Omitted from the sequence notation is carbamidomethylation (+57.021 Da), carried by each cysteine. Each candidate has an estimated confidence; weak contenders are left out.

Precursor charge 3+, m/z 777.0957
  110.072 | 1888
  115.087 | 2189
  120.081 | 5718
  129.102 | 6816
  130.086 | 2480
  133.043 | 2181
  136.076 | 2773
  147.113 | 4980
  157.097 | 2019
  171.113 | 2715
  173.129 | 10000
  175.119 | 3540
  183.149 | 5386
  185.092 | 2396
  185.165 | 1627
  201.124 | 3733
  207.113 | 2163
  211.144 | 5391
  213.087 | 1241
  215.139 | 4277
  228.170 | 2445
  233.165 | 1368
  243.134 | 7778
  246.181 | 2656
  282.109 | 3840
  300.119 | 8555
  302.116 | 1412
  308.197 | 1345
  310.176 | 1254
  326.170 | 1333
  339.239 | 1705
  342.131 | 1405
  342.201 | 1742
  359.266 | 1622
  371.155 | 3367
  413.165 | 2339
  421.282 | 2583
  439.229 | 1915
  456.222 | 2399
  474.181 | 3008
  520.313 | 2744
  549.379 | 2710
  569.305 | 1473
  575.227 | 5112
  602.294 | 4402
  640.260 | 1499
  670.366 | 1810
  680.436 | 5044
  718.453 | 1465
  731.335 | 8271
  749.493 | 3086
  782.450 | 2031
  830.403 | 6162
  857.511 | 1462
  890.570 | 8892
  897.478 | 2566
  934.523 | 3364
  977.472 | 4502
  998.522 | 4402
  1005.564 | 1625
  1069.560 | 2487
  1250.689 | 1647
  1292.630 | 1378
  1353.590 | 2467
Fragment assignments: y1+ +K at 147.113, y2+ +V at 246.181, y3+ +I at 359.266, y6+ +YM[Oxidation]L at 782.450, y7+ +D at 897.478, y8+ +T at 998.522, y9+ +A at 1069.560, b2+ +LE at 243.134, b3+ +V at 342.201, b6+ +KPL at 680.436, b8+ +PL at 890.570, y1-H2O+ at 129.102, y1-NH3+ at 130.086, y2-H2O+ at 228.170, y6-CH4SO+ at 718.453, y8-CH4SO+ at 934.523, y9-CH4SO+ at 1005.564, a2+ at 215.139, internal PSD-H2O at 282.109, internal PSD at 300.119, internal PLP at 308.197, internal KPL at 339.239, internal PSDA at 371.155, internal PLPL at 421.282, imm Y at 136.076
ID: LEVKPLPLPSDAATDYM[Oxidation]LIVK - almost certain
Precursor mass error: +0.1 ppm | Share of listed intensity explained: 44% | Organism: Spodoptera frugiperda | Residues the ladder does not order: L1-E2, K4-L6, P7-L8, P9-A12, Y16-L18

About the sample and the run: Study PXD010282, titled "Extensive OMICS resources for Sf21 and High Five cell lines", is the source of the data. Species listed for the study: Spodoptera frugiperda and Trichoplusia ni. Sample details: strain: Sf21; material: cells; extract: tryptic peptides, high pH reversed-phase prefractionated; method: MaxQuant Andromeda peak list, HCD FTMS. The proteins were cleaved with trypsin. These are deconvoluted peaks, so an ion of higher charge, the precursor included, can appear at its 1+ m/z.